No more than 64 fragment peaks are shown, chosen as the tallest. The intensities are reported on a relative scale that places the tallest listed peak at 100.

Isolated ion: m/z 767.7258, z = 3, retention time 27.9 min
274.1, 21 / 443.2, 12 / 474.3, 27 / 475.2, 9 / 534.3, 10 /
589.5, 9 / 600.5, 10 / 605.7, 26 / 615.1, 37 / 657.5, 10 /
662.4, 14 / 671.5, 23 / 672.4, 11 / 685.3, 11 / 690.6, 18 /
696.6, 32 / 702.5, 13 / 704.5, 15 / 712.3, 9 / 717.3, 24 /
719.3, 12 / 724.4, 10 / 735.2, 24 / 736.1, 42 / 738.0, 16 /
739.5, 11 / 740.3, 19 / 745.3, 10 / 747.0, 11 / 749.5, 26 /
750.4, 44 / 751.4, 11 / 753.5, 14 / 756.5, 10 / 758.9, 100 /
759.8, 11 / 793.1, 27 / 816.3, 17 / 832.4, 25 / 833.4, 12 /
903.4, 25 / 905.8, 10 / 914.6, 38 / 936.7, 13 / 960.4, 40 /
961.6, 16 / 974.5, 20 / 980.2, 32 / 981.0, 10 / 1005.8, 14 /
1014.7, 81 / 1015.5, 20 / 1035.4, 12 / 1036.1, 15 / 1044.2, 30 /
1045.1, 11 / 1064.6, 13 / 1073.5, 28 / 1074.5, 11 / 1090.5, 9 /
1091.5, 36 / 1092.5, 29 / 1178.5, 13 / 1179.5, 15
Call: TLQSLQRTYHLQDQDAEVR
Match probability: 99%
Formula: C97H157N31O34 | Calculated monoisotopic mass: 2300.1509 Da | Backbone bonds with an ion: 12 of 18 | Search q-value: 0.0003 | Order taken from the database: T1-L2, L5-Q6, T8-Y9, Q14-D15, A16-E17, V18-R19
Peaks accounted for:
y2 274.1
y4 474.3
y4 isotope 475.2
b10^2+ 615.1
b11-H2O^2+ 662.4
b11^2+ or b6 671.5
y17^3+ 696.6
y6 717.3
y12^2+ 738.0
b13^2+ 793.1
y13^2+ 816.3
y7 832.4
y7 isotope 833.4
b15^2+ 914.6
y15^2+ 936.7
y8 960.4
y8 isotope 961.6
y16^2+ 980.2
b17^2+ 1014.7
y17^2+ 1044.2
y9 1073.5
y9 isotope 1074.5
b9 1091.5
b9 isotope 1092.5

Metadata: For these measurements the instrument was Orbitrap Fusion ETD and fragmentation was done by CID. Fragments were measured at unit resolution, so match them within 0.5 m/z. No biological sample was used; the peptides were synthesised.